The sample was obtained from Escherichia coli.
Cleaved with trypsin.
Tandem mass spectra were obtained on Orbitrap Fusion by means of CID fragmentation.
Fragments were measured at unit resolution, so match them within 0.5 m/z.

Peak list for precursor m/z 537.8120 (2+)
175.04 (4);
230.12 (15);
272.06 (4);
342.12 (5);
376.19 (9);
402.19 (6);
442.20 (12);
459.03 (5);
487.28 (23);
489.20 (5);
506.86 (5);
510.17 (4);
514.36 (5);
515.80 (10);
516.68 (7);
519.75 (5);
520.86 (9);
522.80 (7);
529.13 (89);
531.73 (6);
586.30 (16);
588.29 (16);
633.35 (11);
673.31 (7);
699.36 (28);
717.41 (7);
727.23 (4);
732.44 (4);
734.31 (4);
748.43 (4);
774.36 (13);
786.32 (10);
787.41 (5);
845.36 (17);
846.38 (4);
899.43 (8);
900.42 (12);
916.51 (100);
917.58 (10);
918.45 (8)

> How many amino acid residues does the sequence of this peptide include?
8 residues in total.

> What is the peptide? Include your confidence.
* [+229.1629]-AGEVLSNR - 0.99

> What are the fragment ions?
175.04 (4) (y1);
230.12 (15) (unknown);
272.06 (4) (y2-NH3);
342.12 (5) (unknown);
376.19 (9) (y3);
402.19 (6) (unknown);
442.20 (12) (unknown);
459.03 (5) (unknown);
487.28 (23) (b3);
489.20 (5) (y4);
506.86 (5) (unknown);
510.17 (4) (unknown);
514.36 (5) (unknown);
515.80 (10) (unknown);
516.68 (7) (unknown);
519.75 (5) (unknown);
520.86 (9) (unknown);
522.80 (7) (unknown);
529.13 (89) (parent-H2O²⁺);
531.73 (6) (unknown);
586.30 (16) (b4);
588.29 (16) (y5);
633.35 (11) (unknown);
673.31 (7) (unknown);
699.36 (28) (b5);
717.41 (7) (y6);
727.23 (4) (unknown);
732.44 (4) (unknown);
734.31 (4) (unknown);
748.43 (4) (unknown);
774.36 (13) (y7);
786.32 (10) (b6);
787.41 (5) (b6 13C);
845.36 (17) (unknown);
846.38 (4) (unknown);
899.43 (8) (unknown);
900.42 (12) (b7);
916.51 (100) (unknown);
917.58 (10) (unknown);
918.45 (8) (unknown)

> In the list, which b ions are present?
b3, b4, b5, b6 and b7.

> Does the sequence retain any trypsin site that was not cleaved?
Zero missed sites.

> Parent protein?
NADH-quinone oxidoreductase subunit J (nuoJ, P0AFE2), residues 164 to 171.

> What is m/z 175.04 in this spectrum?
The m/z 175.04 peak is y1, meaning the last residue (R), charge 1+.